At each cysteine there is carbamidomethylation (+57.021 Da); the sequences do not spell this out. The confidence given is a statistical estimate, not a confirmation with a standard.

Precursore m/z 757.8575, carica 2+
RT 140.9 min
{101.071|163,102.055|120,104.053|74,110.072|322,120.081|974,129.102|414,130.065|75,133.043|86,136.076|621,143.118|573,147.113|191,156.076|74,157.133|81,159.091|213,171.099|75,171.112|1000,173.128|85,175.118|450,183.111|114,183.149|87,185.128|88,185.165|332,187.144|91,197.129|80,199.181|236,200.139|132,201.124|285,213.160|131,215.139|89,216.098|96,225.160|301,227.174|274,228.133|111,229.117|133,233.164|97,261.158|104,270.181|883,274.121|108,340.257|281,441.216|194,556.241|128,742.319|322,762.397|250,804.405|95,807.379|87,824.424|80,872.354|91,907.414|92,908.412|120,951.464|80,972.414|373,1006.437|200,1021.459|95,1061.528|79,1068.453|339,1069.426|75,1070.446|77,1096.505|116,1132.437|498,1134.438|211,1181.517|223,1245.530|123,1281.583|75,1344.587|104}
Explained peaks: 147.113 y1, 441.216 y3, 556.241 y4, 742.319 y5, 972.414 y7, 1132.437 y8, 1245.530 y9, 1344.587 y10, 171.112 b2, 270.181 b3, 129.102 y1-H2O, 908.412 y7-CH4SO, 143.118 a2, 185.165 internal VI-CO, 213.160 internal VI, 274.121 internal IC, 102.055 Imm-E, 104.053 Imm-M, 120.081 Imm-F, 133.043 Imm-C(cam), 159.091 Imm-W
Assignment: AVVICTEWDM[Oxidation]FK (prob. 0.99)
Modified residues: oxidation on M10
Calculated mass: 1513.6945 Da
Precursor error: +3.9 ppm
Protein: UDP-glucose 6-dehydrogenase (UGDH, O60701)
Protein's organism: Homo sapiens
Order taken from the database: A1-V2, T6-E7, M10-F11

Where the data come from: Sample species: Homo sapiens. Sample details: material: prostate tissue (FFPE radical prostatectomy); extract: whole cell protein extract, SAX fractionated; method: Super-SILAC spike-in reference, Q Exactive. MS/MS fragmentation: HCD.